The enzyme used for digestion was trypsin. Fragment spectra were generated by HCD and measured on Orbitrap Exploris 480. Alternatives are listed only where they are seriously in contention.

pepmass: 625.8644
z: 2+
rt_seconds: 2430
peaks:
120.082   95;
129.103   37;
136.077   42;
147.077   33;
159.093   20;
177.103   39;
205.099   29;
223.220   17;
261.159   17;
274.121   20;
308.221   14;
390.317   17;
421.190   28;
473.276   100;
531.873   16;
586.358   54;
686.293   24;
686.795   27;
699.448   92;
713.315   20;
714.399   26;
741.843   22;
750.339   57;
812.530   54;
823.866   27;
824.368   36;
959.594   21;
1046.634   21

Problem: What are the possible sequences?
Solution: GFSFIILPAASK
Estimated confidence: high, 99%

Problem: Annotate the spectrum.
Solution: {"473.276": "y5+", "120.082": "immonium F", "699.448": "y7+", "812.530": "y8+", "586.358": "y6+", "177.103": "a2+", "129.103": "y1-H2O+", "205.099": "b2+", "421.190": "b4-H2O+", "959.594": "y9+", "1046.634": "y10+", "274.121": "b3-H2O+"}

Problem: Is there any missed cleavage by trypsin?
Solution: Missed sites: 0.